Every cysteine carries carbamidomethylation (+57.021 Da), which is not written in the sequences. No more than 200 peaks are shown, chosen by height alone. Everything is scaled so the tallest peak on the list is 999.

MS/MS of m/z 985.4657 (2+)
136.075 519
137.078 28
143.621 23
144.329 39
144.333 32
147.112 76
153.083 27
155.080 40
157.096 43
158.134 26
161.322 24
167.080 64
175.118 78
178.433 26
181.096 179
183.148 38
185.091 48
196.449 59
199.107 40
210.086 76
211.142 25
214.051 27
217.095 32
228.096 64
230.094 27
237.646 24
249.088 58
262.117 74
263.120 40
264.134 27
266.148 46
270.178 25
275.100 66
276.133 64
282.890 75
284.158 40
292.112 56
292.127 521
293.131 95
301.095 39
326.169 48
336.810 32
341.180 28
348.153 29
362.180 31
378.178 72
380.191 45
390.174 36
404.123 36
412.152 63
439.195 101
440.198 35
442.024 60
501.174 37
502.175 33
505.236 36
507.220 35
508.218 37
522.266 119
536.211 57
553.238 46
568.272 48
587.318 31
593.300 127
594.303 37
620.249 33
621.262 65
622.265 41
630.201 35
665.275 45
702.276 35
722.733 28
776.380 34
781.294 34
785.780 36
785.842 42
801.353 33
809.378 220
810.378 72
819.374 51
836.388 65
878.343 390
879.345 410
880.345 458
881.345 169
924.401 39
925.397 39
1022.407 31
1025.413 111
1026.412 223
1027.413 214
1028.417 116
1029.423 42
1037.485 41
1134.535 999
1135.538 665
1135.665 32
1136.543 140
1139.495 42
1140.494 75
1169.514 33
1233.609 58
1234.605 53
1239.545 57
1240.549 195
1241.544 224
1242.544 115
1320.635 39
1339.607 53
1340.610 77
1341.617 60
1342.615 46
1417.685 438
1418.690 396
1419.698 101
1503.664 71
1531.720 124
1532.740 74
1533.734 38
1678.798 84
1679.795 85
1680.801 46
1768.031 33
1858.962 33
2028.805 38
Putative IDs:
* YQFNPSVPLDSEAPSYR	confident, 99%
Elemental formula: C89H128N22O29; Precursor mass error: -2.5 ppm; Intensity explained: 52%; Bonds covered: 12 of 16; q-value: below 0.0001; From protein: Interferon-induced protein 44-like (LOC115591089, A0A671V4W5); Protein positions: 396-412
Identified fragments: 136.075 immonium Y, 137.078 immonium Y 13C, 157.096 internal PS-CO, 167.080 internal PS-H2O, 175.118 y1, 183.148 internal PL-CO, 185.091 internal PS, 211.142 internal PL, 262.117 internal FN, 264.134 a2, 266.148 internal PSV-H2O, 275.100 b2-NH3, 276.133 internal QF, 284.158 internal PSV, 292.127 b2, 293.131 b2 13C, 326.169 internal PLD, 348.153 internal PSY, 390.174 internal QFN, 439.195 b3, 440.198 b3 13C, 505.236 y4-NH3, 522.266 y4, 536.211 b4-NH3, 553.238 b4, 593.300 y5, 594.303 y5 13C, 809.378 y7, 810.378 y7 13C, 836.388 b7, 924.401 y8, 925.397 y8 13C, 1037.485 y9, 1134.535 y10, 1135.538 y10 13C, 1136.543 y10 13C2, 1233.609 y11, 1234.605 y11 13C, 1320.635 y12, 1417.685 y13, 1418.690 y13 13C, 1419.698 y13 13C2, 1531.720 y14, 1678.798 y15, 1679.795 y15 13C, 1680.801 y15 13C2
Probable second peptide in the scan: GCTM[+15.9949]YVTLFPCNECAK, 2+, precursor 983.91. Ions: 147.112 y1, 378.178 y3, 507.220 y4, 621.262 y5, 781.294 y6, 878.343 y7, 1025.413 y8, 1239.545 y10

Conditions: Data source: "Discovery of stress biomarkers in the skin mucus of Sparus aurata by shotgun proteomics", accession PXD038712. The biological material was derived from Sparus aurata. Conditions of this sample: material: skin mucus; treatment: repeated net-handling. The proteins had been digested by trypsin. Acquired on Q Exactive.